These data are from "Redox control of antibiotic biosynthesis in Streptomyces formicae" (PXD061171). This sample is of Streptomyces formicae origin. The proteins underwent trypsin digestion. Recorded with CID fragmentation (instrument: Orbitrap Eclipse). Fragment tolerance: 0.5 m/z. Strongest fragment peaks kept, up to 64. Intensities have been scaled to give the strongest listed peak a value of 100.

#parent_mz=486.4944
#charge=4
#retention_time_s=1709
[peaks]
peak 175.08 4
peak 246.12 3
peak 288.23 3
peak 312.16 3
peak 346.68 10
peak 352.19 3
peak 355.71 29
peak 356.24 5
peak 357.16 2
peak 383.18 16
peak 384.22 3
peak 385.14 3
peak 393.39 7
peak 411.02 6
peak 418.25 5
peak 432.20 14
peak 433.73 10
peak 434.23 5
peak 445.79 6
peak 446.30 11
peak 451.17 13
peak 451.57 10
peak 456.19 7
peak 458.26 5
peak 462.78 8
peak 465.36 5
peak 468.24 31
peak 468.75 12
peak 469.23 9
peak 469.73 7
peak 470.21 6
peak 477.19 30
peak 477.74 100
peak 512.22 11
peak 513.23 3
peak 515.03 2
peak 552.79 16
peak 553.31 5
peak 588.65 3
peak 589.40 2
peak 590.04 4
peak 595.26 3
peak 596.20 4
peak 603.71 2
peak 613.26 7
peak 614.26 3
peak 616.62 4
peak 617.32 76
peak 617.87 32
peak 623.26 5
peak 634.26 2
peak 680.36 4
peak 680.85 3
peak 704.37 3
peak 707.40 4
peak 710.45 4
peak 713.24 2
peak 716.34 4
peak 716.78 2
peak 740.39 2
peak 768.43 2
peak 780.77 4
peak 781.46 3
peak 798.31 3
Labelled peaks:
m/z 175.08: y1
m/z 246.12: y2
m/z 383.18: y3
m/z 512.22: y4
m/z 613.26: y5
m/z 710.45: y6
m/z 355.71: y6 2+
m/z 704.37: b5
m/z 552.79: b8 2+
m/z 617.32: b9 2+
m/z 384.22: y3 iso1
m/z 513.23: y4 iso1
m/z 614.26: y5 iso1
Candidate sequences:
  [+304.2071]-AAAGERDEEPTEHAR, probability 0.99
PTMs: a TMTpro tag on the N-terminus; Elemental formula: C73[13C]7H128N24[15N]2O30; Error: +1.0 ppm; Bonds covered: 8 of 14; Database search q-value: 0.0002; Species: Streptomyces formicae; Neutral mass: 1941.948 Da; Order not shown by the fragments: A1-E5, R6-E8